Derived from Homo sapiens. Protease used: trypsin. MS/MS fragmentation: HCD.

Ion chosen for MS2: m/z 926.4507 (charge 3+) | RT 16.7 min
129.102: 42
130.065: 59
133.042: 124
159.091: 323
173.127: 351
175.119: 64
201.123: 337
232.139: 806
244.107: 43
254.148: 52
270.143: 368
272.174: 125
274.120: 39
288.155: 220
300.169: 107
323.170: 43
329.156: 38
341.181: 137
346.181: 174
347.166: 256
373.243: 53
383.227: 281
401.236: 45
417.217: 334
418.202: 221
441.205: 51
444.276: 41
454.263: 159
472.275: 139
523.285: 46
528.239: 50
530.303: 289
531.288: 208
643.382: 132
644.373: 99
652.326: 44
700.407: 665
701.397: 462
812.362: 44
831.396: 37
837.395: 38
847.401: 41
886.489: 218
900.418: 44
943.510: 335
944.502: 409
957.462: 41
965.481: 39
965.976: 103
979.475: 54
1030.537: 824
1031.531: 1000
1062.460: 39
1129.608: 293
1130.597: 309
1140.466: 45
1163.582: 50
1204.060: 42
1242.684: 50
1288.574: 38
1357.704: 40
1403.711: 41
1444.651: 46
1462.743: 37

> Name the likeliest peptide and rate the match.
1. SISIASQC(cam)PTAGN(deam)SC(cam)LVSGWGLLANGR [0.95]

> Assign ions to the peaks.
m/z 133.042: imm C(cam)
m/z 159.091: imm W
m/z 173.127: a2
m/z 175.119: y1
m/z 201.123: b2
m/z 232.139: y2
m/z 244.107: GW internal
m/z 270.143: b3-H2O
m/z 274.120: C(cam)L internal
m/z 288.155: b3
m/z 329.156: y3-NH3
m/z 346.181: y3
m/z 373.243: a4
m/z 383.227: b4-H2O
m/z 401.236: b4
m/z 417.217: y4
m/z 444.276: a5
m/z 454.263: b5-H2O
m/z 472.275: b5
m/z 530.303: y5
m/z 643.382: y6
m/z 700.407: y7
m/z 831.396: y16++
m/z 847.401: b8
m/z 886.489: y8
m/z 943.510: y9
m/z 957.462: y19-NH3++
m/z 965.976: y19++
m/z 1030.537: y10
m/z 1031.531: y10 M+1
m/z 1129.608: y11
m/z 1242.684: y12
m/z 1288.574: b13

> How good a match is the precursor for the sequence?
The calculated value is m/z 926.4497, and the resulting error is +1.1 ppm.

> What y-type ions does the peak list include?
y1, y2, y3, y4, y5, y6, y7, y8, y9, y10, y11, y12, y16 and y19.

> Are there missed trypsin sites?
No site was missed.

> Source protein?
Kallikrein-4 (KLK4, Q9Y5K2), residues 134 to 160.